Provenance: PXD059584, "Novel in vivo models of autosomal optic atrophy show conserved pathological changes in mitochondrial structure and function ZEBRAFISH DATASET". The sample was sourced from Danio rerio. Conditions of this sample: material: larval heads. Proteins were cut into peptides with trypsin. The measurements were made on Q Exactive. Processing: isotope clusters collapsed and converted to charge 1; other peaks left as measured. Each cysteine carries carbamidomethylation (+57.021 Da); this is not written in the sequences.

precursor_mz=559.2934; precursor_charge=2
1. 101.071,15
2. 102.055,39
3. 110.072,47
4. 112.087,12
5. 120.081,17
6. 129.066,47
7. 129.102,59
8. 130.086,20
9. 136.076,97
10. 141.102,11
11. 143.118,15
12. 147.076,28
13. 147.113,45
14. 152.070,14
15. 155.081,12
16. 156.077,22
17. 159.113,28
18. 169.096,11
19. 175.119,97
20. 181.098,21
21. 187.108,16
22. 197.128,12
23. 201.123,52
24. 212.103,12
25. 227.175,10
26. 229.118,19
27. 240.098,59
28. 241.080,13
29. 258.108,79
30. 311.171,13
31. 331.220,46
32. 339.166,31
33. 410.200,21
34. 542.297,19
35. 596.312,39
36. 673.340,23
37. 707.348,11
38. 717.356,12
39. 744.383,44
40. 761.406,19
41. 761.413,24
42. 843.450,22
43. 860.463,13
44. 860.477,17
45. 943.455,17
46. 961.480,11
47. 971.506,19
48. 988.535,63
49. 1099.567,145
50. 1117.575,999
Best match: EQVAMVERR
Reliability: almost certain
Close rivals: n/a
Modifications: none
Monoisotopic mass: 1116.5710 Da
Precursor mass error: +1.1 ppm
Intensity explained: 64%
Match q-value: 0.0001
Precursor neutral mass: 1116.572 Da
Order not shown by the fragments: A4-E7
Fragment annotation: 175.119: y1+; 331.220: y2+; 761.406: y6+; 860.477: y7+; 988.535: y8+; 258.108: b2+; 673.340: y5-NH3+; 744.383: y6-NH3+; 843.450: y7-NH3+; 971.506: y8-NH3+; 240.098: b2-H2O+; 241.080: b2-NH3+; 339.166: b3-H2O+; 410.200: b4-H2O+; 102.055: a1+; 1117.575: p+; 101.071: immonium Q; 112.087: immonium R-NH3